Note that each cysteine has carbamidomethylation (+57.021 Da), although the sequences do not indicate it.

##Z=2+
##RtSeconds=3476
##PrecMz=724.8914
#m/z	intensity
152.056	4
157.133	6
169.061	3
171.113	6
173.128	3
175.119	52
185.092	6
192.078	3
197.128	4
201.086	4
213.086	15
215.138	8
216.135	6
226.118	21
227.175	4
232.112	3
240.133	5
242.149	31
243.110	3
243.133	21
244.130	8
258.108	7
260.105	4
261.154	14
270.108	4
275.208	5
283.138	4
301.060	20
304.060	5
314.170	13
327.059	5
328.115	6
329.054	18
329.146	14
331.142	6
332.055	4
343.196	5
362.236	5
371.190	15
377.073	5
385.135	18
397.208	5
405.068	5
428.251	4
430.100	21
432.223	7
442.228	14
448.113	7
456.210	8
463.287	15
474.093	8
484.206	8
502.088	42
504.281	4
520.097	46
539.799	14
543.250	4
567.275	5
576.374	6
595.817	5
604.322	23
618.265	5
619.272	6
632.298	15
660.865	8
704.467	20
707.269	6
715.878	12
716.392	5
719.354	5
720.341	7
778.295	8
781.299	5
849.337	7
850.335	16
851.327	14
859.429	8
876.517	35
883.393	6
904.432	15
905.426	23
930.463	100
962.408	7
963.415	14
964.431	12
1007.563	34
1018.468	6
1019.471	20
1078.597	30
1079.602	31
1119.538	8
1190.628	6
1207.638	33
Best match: GAIEAMGDKITSKK
Conf.: high
Elemental formula: C61H109N17O21S | Calculated mass: 1447.7705 Da | Error: -1.5 ppm | Backbone bonds with an ion: 10 of 13 | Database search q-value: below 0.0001 | Measured neutral mass: 1447.768 Da | Order not shown by the fragments: G1-A2, G7-D8
Peak identities: 876.517: y8; 1007.563: y9; 1207.638: y11; 1079.602: y10 13C; 242.149: b3; 1078.597: y10; 604.322: y11(2+); 704.467: y6; 463.287: y4; 371.190: b4; 539.799: y10(2+); 442.228: b5; 314.170: internal-AIE; 715.878: precursor-H2O(2+); 660.865: y12(2+); 576.374: y5; 595.817: y11-NH3(2+); 275.208: y2; 362.236: y3; 343.196: a4; 504.281: y9(2+); 260.105: internal-AMG
Likely interfering peptide: DPDGVIACPACDR/2 at m/z 723.31, with 175.119: y1; 213.086: b2; 328.115: b3; 385.135: b4; 484.206: b5; 618.265: y5; 778.295: y6; 849.337: y7

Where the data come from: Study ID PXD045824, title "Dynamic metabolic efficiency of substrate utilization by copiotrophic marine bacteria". Organisms in this study: Alteromonas macleodii and Ruegeria pomeroyi DSS-3. Sample details: strain: DSS-3; material: cells; medium: acetate. The proteins had been digested by trypsin. The mass spectrometer was Orbitrap Fusion.